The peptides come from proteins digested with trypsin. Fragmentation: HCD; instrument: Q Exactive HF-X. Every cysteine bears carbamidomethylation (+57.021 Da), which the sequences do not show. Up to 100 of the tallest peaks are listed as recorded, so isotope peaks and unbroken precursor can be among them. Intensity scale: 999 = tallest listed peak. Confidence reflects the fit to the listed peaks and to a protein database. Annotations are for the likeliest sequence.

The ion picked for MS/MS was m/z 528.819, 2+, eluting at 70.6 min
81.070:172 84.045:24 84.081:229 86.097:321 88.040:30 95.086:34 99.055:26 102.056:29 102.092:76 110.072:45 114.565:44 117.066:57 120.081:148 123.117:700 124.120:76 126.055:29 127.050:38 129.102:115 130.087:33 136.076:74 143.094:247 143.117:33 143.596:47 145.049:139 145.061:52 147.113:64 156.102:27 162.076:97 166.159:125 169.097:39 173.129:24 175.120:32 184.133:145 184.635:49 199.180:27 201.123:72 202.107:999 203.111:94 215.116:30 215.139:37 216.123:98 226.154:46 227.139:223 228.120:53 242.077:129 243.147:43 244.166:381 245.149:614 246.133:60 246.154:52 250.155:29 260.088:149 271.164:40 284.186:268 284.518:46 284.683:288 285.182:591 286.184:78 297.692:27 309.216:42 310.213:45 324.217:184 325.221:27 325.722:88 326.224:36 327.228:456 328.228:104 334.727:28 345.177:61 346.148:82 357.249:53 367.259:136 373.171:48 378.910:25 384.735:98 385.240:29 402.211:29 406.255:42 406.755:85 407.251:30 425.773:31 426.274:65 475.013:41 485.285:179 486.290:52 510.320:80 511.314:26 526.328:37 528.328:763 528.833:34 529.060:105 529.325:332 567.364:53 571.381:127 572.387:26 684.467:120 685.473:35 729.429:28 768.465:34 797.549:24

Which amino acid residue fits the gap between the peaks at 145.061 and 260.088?
The match is aspartate (D): gap 115.027, residue mass 115.027.

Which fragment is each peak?
y1 +K 147.113, y2 +P 244.166, y3 +L 357.249, y5 +TL 571.381, y6 +I 684.467, y7 +L 797.549, b2 +GS 145.061, b3 +D 260.088, b4 +L 373.171, y1-H2O 129.102, y1-NH3 130.087, y2-H2O 226.154, y2-NH3 227.139, b2-H2O 127.050, b3-H2O 242.077, a2 117.066, a4 345.177, imm(K-NH3) 84.081, imm(L/I) 86.097, imm(D) 88.040, y5 13C 572.387, y6 13C 685.473

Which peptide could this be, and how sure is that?
GSDLITLLPK [almost certain]

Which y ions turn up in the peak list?
y1, y2, y3, y5, y6 and y7.

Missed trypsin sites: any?
Zero.